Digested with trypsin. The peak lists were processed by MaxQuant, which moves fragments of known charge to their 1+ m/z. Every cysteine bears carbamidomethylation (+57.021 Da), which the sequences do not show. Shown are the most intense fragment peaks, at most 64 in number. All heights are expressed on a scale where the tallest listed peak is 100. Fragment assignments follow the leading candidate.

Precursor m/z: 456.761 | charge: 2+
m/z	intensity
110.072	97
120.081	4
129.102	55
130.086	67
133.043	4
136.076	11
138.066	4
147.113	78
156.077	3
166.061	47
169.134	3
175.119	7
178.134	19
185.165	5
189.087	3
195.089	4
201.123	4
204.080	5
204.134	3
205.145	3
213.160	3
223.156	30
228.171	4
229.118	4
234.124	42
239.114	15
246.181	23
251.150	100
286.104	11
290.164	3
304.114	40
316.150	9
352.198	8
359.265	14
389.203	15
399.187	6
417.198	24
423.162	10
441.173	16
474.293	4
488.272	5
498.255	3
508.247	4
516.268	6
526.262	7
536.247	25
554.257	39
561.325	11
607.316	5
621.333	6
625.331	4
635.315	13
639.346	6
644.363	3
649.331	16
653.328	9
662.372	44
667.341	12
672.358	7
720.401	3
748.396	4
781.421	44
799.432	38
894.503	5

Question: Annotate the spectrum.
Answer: y1+ +K 147.113; y2+ +V 246.181; y3+ +L 359.265; y4+ +D 474.293; y5+ +S 561.325; y6+ +T 662.372; y7+ +H 799.432; b2+ +LH 251.150; b3+ +T 352.198; b5+ +SD 554.257; b6+ +L 667.341; y1-H2O+ 129.102; y1-NH3+ 130.086; y2-H2O+ 228.171; y6-H2O+ 644.363; y7-H2O+ 781.421; b5-H2O+ 536.247; b6-H2O+ 649.331; b7-H2O+ 748.396; a2+ 223.156; a5+ 526.262; a6+ 639.346; internal-LV-CO 185.165; internal-TS 189.087; internal-DL-CO 201.123; internal-LV 213.160; internal-DL 229.118; internal-HT 239.114; internal-TSD-H2O 286.104; internal-TSD 304.114; internal-SDL 316.150; internal-TSDL 417.198; internal-HTSD 441.173; immonium H 110.072

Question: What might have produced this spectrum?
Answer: LHTSDLVK [0.99]

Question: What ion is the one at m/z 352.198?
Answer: The annotation at m/z 352.198 is b3+, which stands for the first 3 residues (LHT), charge 1+.